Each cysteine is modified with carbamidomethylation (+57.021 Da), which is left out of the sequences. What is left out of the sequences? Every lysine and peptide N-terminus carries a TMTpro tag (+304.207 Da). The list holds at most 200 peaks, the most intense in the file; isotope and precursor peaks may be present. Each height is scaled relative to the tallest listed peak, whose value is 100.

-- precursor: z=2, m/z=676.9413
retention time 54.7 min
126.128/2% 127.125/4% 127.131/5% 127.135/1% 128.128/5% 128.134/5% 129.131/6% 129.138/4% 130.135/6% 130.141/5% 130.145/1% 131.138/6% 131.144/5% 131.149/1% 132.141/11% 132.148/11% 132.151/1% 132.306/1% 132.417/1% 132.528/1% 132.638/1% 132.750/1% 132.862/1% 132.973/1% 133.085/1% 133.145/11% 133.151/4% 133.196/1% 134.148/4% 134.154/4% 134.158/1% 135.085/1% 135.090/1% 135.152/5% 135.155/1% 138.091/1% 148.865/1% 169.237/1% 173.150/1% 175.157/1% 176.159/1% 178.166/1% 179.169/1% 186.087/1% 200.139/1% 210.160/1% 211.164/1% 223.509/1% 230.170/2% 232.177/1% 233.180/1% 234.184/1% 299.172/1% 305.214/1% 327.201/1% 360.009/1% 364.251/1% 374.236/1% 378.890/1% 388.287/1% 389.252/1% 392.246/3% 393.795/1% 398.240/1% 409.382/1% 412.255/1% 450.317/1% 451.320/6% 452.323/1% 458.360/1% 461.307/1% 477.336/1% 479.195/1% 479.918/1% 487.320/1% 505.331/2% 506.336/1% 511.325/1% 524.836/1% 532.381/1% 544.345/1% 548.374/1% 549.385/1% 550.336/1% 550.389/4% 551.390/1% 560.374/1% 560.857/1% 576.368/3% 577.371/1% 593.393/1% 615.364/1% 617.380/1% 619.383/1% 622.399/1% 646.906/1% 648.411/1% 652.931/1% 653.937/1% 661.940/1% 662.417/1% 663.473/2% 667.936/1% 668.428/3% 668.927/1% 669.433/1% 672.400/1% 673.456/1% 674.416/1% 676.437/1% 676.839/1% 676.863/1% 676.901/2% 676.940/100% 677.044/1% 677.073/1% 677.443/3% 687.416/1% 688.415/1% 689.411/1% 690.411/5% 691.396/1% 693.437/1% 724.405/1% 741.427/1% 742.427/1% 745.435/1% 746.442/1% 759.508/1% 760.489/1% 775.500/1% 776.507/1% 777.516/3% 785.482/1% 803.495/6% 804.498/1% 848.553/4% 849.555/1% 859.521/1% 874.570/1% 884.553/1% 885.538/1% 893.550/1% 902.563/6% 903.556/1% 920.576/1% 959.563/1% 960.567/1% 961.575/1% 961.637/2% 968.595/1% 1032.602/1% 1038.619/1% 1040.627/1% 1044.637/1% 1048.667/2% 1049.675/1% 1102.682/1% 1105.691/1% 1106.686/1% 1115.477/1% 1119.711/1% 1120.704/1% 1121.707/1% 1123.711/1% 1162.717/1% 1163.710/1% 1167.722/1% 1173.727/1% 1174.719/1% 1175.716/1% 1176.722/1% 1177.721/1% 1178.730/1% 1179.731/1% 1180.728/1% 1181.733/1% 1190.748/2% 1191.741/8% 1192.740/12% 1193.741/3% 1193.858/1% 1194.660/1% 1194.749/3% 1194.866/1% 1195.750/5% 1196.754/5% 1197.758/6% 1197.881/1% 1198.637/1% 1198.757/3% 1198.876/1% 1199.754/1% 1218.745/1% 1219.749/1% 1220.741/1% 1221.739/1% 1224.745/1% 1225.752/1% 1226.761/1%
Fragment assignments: reporter ion = 126.128 | reporter ion = 127.125 | reporter ion = 127.131 | reporter ion = 127.135 | reporter ion = 128.128 | reporter ion = 128.134 | reporter ion = 129.131 | reporter ion = 129.138 | reporter ion = 130.135 | reporter ion = 130.141 | reporter ion = 130.145 | reporter ion = 131.138 | reporter ion = 131.144 | reporter ion = 131.149 | reporter ion = 132.141 | reporter ion = 132.148 | reporter ion = 132.151 | reporter ion = 133.145 | reporter ion = 133.151 | reporter ion = 134.148 | reporter ion = 134.154 | reporter ion = 134.158 | reporter ion = 135.152 | reporter ion = 135.155 | AN internal = 186.087 | IAN internal = 299.172 | intact tag = 305.214 | NIV internal = 327.201 | a1 = 364.251 | b1 = 392.246 | ANIV internal = 398.240 | IANI internal = 412.255 | y1 = 451.320 | y1 iso1 = 452.323 | a2 = 477.336 | b2-H2O = 487.320 | b2 = 505.331 | b2 iso1 = 506.336 | y2-H2O = 532.381 | a3 = 548.374 | y2 = 550.389 | y2 iso1 = 551.390 | b3 = 576.368 | b3 iso1 = 577.371 | a4 = 662.417 | y3 = 663.473 | p-H2O++ = 667.936 | p-NH3++ = 668.428 | p-NH3++ iso1 = 668.927 | p-NH3++ iso2 = 669.433 | b4-H2O = 672.400 | p++ = 676.940 | p++ iso1 = 677.443 | b4 = 690.411 | y4-H2O = 759.508 | y4-NH3 = 760.489 | a5 = 775.500 | a5 iso1 = 776.507 | y4 = 777.516 | b5-H2O = 785.482 | b5 = 803.495 | b5 iso1 = 804.498 | y5 = 848.553 | y5 iso1 = 849.555 | a6 = 874.570 | b6-H2O = 884.553 | b6-NH3 = 885.538 | b6 = 902.563 | y6 = 961.637
Suggested sequence: SIANIVK
Posterior probability: 99%
Modified residues: only the fixed ones | Elemental formula: C49[13C]14H111N11[15N]4O16 | Calculated mass: 1351.8684 Da | Intensity explained: 78% | Bond coverage: 6 of 6 | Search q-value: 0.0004 | Protein's organism: Mus musculus | Specificity: one end was not made by the enzyme | Stretches of unproven order: none

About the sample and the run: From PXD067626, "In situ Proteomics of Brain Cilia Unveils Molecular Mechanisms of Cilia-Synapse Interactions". Sample origin: Mus musculus. Recorded for this sample: extract: streptavidin-enriched biotinylated proteins; fraction: fraction 9. Peptides were generated by digestion with trypsin. Fragmented using HCD.